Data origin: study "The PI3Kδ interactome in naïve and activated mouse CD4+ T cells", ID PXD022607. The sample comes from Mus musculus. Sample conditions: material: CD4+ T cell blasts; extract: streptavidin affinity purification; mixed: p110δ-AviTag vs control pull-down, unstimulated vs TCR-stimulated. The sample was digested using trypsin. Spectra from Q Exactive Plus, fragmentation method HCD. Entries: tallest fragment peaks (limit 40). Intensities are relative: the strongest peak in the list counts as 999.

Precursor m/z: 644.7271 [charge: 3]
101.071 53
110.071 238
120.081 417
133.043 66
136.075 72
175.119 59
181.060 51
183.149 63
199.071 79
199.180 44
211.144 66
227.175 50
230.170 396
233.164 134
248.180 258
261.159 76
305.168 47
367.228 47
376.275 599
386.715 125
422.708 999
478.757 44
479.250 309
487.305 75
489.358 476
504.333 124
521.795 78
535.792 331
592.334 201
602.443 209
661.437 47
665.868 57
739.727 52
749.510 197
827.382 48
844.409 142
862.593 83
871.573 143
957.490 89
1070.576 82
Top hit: (+229.16)-RDNNDLLLFILK(+229.16), 99%
Molecular formula: C83[13C]8H152N20[15N]2O23
Theoretical neutral mass: 1931.1610 Da
Matched intensity: 73%
Bond coverage: 7 of 11
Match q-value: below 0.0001
Source protein: DNA replication licensing factor MCM2 (Mcm2, P97310)
Location: 826-837
Organism: Mus musculus
Neutral mass: 1931.159 Da
Explained peaks: {"imm(F)": 120.08, "int LL-CO": 199.18, "int LL": 227.18, "tag ion": 230.17, "int LF-CO": 233.16, "int LF": 261.16, "y1": 376.28, "b5^2+": 422.71, "b6^2+": 479.25, "y2": 489.36, "b7^2+": 535.79, "b8^2+": 592.33, "y3": 602.44, "b9^2+": 665.87, "y4": 749.51, "b5-NH3": 827.38, "b5": 844.41, "y5": 862.59, "b6": 957.49, "b7": 1070.58}